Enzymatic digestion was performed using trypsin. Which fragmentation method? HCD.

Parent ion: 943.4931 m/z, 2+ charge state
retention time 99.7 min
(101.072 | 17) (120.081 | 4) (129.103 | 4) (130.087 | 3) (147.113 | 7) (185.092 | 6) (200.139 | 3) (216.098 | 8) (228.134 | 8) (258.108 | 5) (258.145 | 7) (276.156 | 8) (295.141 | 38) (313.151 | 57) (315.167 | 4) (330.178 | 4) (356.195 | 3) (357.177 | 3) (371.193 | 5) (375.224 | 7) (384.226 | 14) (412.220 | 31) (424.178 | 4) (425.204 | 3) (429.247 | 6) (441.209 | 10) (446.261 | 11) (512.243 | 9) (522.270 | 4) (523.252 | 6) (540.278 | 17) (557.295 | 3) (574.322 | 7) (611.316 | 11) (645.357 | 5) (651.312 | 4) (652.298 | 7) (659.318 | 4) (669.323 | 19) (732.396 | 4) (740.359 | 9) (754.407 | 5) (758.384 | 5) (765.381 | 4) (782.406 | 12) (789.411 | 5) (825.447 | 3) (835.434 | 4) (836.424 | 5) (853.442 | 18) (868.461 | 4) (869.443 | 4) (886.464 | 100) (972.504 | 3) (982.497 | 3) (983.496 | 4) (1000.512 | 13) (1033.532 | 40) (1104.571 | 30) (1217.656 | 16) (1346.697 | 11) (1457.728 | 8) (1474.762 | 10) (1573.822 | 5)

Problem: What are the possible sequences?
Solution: PSQVQELAFPGSAQAVEK
Conf.: near certain

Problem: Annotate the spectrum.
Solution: {"101.07": "imm. Q", "120.08": "imm. F", "129.10": "y1-H2O", "130.09": "y1-NH3", "147.11": "y1", "185.09": "b2", "200.14": "int(QV-CO)", "216.10": "int(SQ)", "228.13": "int(QV)", "258.11": "int(QE)", "258.15": "y2-H2O", "276.16": "y2", "295.14": "b3-H2O", "313.15": "b3", "315.17": "int(SQV)", "356.20": "int(QVQ)", "357.18": "int(VQE)", "371.19": "int(QEL)", "375.22": "y3", "384.23": "a4", "412.22": "b4", "429.25": "int(LAFP)", "441.21": "int(PGSAQ)", "446.26": "y4", "522.27": "b5-H2O", "523.25": "b5-NH3", "540.28": "b5", "557.30": "y5-NH3", "574.32": "y5", "645.36": "y6", "651.31": "b6-H2O", "652.30": "b6-NH3", "669.32": "b6", "732.40": "y7", "754.41": "a7", "765.38": "b7-NH3", "782.41": "b7", "789.41": "y8", "825.45": "a8", "835.43": "b8-H2O", "836.42": "b8-NH3", "853.44": "b8", "868.46": "y9-H2O", "869.44": "y9-NH3", "886.46": "y9", "982.50": "b9-H2O", "983.50": "b9-H2O 13C", "1000.51": "b9", "1033.53": "y10", "1104.57": "y11", "1217.66": "y12", "1346.70": "y13", "1457.73": "y14-NH3", "1474.76": "y14", "1573.82": "y15"}

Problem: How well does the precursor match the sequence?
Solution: Error in ppm: +7.2 (calculated m/z 943.4863).